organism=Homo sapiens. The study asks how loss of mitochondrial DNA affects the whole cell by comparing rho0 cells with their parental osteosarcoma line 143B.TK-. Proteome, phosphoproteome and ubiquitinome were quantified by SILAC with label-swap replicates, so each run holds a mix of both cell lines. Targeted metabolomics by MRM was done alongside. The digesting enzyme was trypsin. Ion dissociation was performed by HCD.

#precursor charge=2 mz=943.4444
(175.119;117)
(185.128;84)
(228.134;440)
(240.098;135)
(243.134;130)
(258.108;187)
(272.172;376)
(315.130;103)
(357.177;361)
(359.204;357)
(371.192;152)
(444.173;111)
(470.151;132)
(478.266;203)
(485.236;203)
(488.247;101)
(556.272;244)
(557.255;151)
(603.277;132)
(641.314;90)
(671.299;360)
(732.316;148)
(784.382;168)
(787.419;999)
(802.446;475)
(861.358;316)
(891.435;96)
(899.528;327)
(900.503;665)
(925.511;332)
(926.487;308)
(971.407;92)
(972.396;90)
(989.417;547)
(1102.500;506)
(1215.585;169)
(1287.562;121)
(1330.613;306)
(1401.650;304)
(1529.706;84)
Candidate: (+43.01)-AIEQADLLQEEDESPR - near certain, 99%
Elemental formula: C77H124N22O33 | Calculated monoisotopic mass: 1884.8701 Da | Share of listed intensity explained: 61% | Bond coverage: 14 of 15 | Protein's organism: Homo sapiens | Precursor neutral mass: 1884.874 Da
Matched peaks: y(1) = 175.119, b(2) = 228.134, int EQ-H2O = 240.098, int IE = 243.134, int EQ = 258.108, y(2) = 272.172, int QAD = 315.130, b(3) = 357.177, y(3) = 359.204, int IEQ = 371.192, int EQAD = 444.173, b(4) = 485.236, y(4) = 488.247, b(5) = 556.272, y(5) = 603.277, b(6) = 671.299, y(6) = 732.316, b(7) = 784.382, y(7) = 861.358, y(8)-H2O = 971.407, y(8)-NH3 = 972.396, y(8) = 989.417, y(9) = 1102.500, y(10) = 1215.585, y(11) = 1330.613, y(12) = 1401.650, y(13) = 1529.706